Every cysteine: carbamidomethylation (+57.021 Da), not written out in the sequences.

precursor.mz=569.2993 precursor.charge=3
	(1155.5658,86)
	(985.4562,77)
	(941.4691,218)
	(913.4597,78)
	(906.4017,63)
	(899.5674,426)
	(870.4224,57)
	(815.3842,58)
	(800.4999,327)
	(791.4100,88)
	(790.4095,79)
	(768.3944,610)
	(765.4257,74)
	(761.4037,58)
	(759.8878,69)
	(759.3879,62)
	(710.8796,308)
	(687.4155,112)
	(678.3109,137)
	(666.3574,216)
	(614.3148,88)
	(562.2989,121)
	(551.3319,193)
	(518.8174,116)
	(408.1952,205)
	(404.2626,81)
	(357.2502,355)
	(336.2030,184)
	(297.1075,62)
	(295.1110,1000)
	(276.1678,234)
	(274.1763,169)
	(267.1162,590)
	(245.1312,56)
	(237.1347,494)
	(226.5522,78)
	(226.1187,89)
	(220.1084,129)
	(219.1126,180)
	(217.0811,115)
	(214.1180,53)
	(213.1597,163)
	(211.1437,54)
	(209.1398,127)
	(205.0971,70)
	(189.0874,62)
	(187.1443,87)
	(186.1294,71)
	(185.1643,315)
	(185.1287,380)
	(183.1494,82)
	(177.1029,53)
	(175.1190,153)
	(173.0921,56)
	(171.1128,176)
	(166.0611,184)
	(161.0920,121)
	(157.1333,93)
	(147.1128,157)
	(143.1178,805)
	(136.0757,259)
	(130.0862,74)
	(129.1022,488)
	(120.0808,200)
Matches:
1. GLDGIREAEVDFKTR	99%
Mods: none; Monoisotopic mass: 1704.8795 Da; Order taken from the database: G1-L2, G4-E9
Peak annotations: 120.08 is imm(F) | 143.12 is a2 | 171.11 is b2 | 175.12 is y1 | 276.17 is y2 | 404.26 is y3 | 551.33 is y4 | 666.36 is y5 | 710.88 is y12^2 | 759.39 is y13-18^2 | 759.89 is y13-17^2 | 765.43 is y6 | 768.39 is y13^2 | 941.47 is b9 | 1155.57 is b11
Apparently also in the isolation window: VHVLNVVLSR [z=2] - 237.13 is b2 | 336.20 is b3 | 687.42 is y6 | 800.50 is y7 | 899.57 is y8

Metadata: Sample origin: Fervidobacterium pennivorans DSM 9078. Recorded for this sample: strain: DSM 9078; genome: CP003260. Enzyme used for proteolysis: trypsin. The measurements were made on Orbitrap Exploris 480.